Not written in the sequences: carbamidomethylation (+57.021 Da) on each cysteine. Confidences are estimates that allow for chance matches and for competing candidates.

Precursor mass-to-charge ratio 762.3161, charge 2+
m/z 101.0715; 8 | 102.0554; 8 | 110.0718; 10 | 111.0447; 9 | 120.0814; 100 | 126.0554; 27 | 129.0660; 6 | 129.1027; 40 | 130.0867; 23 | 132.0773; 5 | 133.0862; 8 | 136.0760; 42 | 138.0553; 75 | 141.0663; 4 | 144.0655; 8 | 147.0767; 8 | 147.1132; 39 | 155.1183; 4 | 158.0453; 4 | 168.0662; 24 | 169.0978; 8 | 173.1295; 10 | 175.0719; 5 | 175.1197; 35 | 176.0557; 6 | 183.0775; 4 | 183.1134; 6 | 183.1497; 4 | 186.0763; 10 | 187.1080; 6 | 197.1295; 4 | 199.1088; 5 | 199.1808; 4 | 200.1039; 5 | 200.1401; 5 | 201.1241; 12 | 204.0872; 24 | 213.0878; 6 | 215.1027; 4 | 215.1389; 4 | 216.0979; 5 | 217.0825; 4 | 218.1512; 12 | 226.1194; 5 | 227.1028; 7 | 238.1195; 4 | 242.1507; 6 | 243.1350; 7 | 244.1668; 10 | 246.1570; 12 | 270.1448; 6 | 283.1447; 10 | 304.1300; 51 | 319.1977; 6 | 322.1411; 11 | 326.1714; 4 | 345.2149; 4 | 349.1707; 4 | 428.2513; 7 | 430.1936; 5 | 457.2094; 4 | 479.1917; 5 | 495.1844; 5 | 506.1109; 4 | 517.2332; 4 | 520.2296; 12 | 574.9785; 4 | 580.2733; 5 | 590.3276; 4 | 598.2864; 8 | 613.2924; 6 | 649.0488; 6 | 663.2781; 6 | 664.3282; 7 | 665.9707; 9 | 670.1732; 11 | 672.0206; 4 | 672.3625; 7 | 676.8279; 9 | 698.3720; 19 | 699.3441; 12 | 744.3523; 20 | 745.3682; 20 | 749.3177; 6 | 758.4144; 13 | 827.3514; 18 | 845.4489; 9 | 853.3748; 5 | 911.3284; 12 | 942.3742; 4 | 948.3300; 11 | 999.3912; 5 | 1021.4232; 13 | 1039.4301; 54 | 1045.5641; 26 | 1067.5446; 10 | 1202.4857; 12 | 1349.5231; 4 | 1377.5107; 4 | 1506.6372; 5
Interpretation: SSFYPDGGDQETAK + a sodium ion in place of a proton (+21.982 Da) (site open)
Reliability: 0.90
Close rivals: nothing close
Protein's organism: Homo sapiens
Observed mass: 1522.618 Da
Annotation: 101.07 = imm Q, 102.06 = imm E, 120.08 = imm F, 129.10 = y1-H2O, 130.09 = y1-NH3, 136.08 = imm Y, 147.08 = a2, 147.11 = y1, 175.07 = b2, 200.14 = y2-H2O, 201.12 = y2-NH3, 218.15 = y2, 304.13 = b3-H2O, 319.20 = y3, 322.14 = b3, 430.19 = int. QETA, 827.35 = y8, 942.37 = y9, 948.33 = b9, 1021.42 = y10-H2O, 1039.43 = y10, 1202.49 = y11, 1349.52 = a13, 1377.51 = b13

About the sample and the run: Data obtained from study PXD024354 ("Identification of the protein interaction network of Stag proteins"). The biological material was derived from Homo sapiens. Sample details: strain: HCT116 RAD21-mAID-mClover OsTIR1; material: chromatin-bound protein immunoprecipitate. Proteolysis: trypsin. Measurements were performed with Q Exactive as the instrument. Peaks come from MaxQuant's processed lists, in which most multiply charged fragments are given as 1+.